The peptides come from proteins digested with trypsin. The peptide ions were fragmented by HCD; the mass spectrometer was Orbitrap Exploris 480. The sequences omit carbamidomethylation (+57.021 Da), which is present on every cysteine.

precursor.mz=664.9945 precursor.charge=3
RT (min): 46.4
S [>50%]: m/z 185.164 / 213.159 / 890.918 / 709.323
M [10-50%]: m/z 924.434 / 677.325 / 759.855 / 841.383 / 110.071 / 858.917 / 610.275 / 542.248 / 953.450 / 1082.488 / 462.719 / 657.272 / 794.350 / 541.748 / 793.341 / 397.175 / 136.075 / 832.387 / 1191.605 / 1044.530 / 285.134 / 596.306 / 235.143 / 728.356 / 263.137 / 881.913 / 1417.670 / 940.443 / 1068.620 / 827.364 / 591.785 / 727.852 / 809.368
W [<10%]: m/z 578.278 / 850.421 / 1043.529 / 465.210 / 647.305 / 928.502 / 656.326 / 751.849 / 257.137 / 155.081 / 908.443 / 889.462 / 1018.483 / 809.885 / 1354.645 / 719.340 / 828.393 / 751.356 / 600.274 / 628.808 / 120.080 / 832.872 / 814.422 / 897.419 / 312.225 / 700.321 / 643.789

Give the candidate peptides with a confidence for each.
#1 LVVYTPTHEGGLEM(ox)QFR (very high, 99%)

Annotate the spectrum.
953.45 (y8), 1082.49 (y9), 541.75 (y9^2), 610.28 (y10^2), 1417.67 (y12), 709.32 (y12^2), 759.86 (y13^2), 841.38 (y14^2), 890.92 (y15^2), 940.44 (y16^2), 213.16 (b2), 312.23 (b3), 578.28 (y10-CH4SO^2), 677.33 (y12-CH4SO^2), 700.32 (y12-H2O^2), 727.85 (y13-CH4SO^2), 832.39 (y14-H2O^2), 832.87 (y14-NH3^2), 858.92 (y15-CH4SO^2), 881.91 (y15-H2O^2), 185.16 (a2), 235.14 (VY-CO internal), 263.14 (VY internal), 465.21 (PTHE internal), 110.07 (H immonium), 120.08 (F immonium), 136.08 (Y immonium), 542.25 (y9^2 iso1), 728.36 (y13-CH4SO^2 iso1)